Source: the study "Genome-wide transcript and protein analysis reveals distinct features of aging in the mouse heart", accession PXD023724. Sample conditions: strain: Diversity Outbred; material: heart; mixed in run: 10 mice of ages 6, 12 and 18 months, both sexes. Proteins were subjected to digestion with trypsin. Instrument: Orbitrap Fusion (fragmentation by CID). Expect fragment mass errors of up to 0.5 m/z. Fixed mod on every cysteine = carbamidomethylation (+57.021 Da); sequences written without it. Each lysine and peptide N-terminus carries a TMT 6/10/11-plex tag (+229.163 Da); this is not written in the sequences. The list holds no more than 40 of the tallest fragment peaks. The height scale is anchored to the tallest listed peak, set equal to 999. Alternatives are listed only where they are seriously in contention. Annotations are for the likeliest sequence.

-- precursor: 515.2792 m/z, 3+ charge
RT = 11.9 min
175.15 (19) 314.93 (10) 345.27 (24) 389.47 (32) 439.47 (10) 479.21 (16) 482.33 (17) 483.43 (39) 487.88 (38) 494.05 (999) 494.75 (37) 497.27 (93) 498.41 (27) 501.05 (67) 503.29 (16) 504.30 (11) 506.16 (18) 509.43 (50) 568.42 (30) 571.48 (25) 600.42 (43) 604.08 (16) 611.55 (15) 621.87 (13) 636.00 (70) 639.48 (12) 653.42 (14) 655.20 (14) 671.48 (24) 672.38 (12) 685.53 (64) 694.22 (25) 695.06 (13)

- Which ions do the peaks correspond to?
  y3 at 345.27 | b9²⁺ at 636.00 | b10²⁺ at 685.53 | b2-NH3 at 483.43 | precursor-H2O³⁺ at 509.43

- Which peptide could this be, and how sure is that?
  RNQPM(+15.99)TPEAVR
Chance of being right: 0.99
Runners-up: none close

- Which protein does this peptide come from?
  Peroxisomal multifunctional enzyme type 2 (Hsd17b4, P51660), residues 260 to 270.

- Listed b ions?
  b9 and b10.

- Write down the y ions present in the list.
  y3.